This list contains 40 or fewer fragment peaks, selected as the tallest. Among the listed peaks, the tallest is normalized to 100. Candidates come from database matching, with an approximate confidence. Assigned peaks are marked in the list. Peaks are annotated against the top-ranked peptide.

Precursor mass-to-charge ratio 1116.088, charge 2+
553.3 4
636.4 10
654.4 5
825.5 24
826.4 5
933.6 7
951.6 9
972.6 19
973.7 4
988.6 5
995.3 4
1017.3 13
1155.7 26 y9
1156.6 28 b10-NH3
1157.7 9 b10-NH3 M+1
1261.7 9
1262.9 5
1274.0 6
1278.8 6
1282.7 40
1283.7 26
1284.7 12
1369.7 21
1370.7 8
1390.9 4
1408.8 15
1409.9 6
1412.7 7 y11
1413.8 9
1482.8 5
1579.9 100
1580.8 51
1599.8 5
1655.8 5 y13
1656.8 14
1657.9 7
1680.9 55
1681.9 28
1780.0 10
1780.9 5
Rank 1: MLFALGWEKPWIEQIVDR (60%) or none of these (40%)
Precursor neutral mass: 2230.161 Da

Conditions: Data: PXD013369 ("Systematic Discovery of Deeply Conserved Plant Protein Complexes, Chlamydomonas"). The sample material stems from Chlamydomonas reinhardtii. Recorded for this sample: run type: fraction series; material: whole cells; fraction: 50. Peptides were produced with trypsin as the protease. Fragmentation was done with CID. Expect fragment mass errors of up to 0.5 m/z.